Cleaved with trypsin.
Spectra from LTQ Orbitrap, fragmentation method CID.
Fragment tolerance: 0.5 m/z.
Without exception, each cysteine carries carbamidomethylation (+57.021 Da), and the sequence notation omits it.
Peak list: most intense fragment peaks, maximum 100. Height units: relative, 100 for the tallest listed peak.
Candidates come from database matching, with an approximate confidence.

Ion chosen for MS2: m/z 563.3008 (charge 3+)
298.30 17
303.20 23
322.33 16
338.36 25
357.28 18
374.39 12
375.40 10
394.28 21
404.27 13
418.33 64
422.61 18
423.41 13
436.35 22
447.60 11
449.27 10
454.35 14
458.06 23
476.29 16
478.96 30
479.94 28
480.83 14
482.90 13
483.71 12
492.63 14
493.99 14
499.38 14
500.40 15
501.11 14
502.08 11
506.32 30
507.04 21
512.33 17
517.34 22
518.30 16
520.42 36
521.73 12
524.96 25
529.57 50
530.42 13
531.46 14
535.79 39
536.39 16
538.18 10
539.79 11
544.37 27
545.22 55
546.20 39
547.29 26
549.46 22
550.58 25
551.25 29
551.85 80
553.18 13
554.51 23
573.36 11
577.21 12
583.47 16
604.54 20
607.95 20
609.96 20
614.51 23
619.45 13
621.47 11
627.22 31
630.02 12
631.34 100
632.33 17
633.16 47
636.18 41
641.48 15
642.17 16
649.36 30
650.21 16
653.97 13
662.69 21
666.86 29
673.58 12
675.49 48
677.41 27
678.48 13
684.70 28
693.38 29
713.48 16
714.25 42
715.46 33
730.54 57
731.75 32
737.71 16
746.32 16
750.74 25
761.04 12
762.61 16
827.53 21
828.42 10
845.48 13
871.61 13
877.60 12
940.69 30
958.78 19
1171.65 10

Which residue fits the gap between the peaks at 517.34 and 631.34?
That is a gap of 114.00, so it matches asparagine (N) (residue mass 114.04).

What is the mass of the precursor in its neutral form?
The neutral mass is 1686.881 Da, from (m/z − 1.00728) × 3.

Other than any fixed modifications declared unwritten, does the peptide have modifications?
No, nothing to report.

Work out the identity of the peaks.
303.20: y2+ | 418.33: y3+ | 517.34: y4+ | 631.34: y5+ | 730.54: y6+ | 422.61: y7++ | 478.96: y8++ | 544.37: y9++ | 609.96: y10++ | 666.86: y11++ | 845.48: b7+ | 529.57: b9++ | 1171.65: b10+ | 636.18: b11++ | 520.42: b9-H2O++ | 627.22: b11-H2O++ | 632.33: y5+ isotope

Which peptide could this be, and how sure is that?
ELINMMLLVNVDQR
Chance of being right: 0.99
Lower-ranked matches: none found

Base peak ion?
m/z 631.34 is identified as y5+, representing the last 5 residues (NVDQR), charge 1+.